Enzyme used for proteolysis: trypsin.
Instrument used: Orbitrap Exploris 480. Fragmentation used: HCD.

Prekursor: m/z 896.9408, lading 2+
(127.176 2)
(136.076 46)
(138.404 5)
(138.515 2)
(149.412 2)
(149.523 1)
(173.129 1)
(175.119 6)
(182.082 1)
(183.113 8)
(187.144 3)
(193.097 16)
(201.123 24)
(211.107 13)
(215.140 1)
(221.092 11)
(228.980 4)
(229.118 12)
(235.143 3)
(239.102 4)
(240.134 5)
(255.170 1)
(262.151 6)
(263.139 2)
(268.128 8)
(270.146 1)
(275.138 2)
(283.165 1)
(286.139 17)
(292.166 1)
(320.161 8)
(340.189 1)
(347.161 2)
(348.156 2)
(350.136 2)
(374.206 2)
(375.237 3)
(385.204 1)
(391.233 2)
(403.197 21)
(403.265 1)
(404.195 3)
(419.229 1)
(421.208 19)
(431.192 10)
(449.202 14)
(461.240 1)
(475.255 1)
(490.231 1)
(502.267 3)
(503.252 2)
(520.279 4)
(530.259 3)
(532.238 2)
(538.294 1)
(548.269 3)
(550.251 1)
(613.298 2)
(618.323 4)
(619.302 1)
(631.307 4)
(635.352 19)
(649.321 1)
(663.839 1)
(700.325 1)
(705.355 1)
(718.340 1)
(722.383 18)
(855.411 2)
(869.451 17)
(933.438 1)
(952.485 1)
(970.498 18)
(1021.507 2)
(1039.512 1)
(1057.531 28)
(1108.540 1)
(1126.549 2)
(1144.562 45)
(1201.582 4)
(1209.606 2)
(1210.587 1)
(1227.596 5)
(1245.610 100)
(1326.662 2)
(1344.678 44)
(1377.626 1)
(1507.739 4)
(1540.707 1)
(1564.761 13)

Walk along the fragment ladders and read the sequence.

Given a precursor m/z of 896.9408 and a charge of 2+, the neutral mass equals 1791.867 Da.

The y series is read from the C-terminus and starts from water plus a proton (19.018):
y1 175.119: +156.101 = R
y2 262.151: +87.032 = S
y3 375.237: +113.086 = L/I
y4 538.294: +163.057 = Y
y5 635.352: +97.058 = P
y6 722.383: +87.031 = S
y7 869.451: +147.068 = F
y8 970.498: +101.047 = T
y9 1057.531: +87.033 = S
y10 1144.562: +87.031 = S
y11 1245.610: +101.048 = T
y12 1344.678: +99.068 = V
y13 1507.739: +163.061 = Y
y14 1564.761: +57.022 = G
Difference between MH+ and the last y ion: 228.11 = perhaps D + L/I, or E + V (order unknown)

b series, read from the N-terminus, starting from a proton (1.007):
b2 229.118: +228.111 = perhaps D + L/I, or E + V, or M + P (order unknown)
b3 286.139: +57.021 = G
b4 449.202: +163.063 = Y
b5 548.269: +99.067 = V
b6 649.321: +101.052 = T

From these steps alone: {228.111}GYVTSSTFSPYLSR. L = Leu or Ile.

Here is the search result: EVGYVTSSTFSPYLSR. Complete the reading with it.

EV weighs 228.111, for the gap of 228.111.
Total: 1791.868 Da calculated, 1791.867 Da from the precursor.

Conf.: very high
What each peak is: 136.076 imm Y | 175.119 y1 | 193.097 GY-CO internal | 201.123 a2 | 211.107 b2-H2O | 221.092 GY internal | 229.118 b2 | 235.143 YV-CO internal | 262.151 y2 | 263.139 YV internal | 268.128 b3-H2O | 286.139 b3 | 320.161 VGY internal | 348.156 SPY internal | 374.206 PYL internal | 375.237 y3 | 419.229 VGYV internal | 421.208 a4 | 431.192 b4-H2O | 449.202 b4 | 461.240 SPYL internal | 520.279 a5 | 530.259 b5-H2O | 538.294 y4 | 548.269 b5 | 618.323 y5-NH3 | 631.307 b6-H2O | 635.352 y5 | 649.321 b6 | 663.839 y12-H2O++ | 705.355 y6-NH3 | 718.340 b7-H2O | 722.383 y6 | 869.451 y7 | 952.485 y8-H2O | 970.498 y8 | 1039.512 y9-H2O | 1057.531 y9 | 1126.549 y10-H2O | 1144.562 y10 | 1227.596 y11-H2O | 1245.610 y11 | 1326.662 y12-H2O | 1344.678 y12 | 1507.739 y13 | 1564.761 y14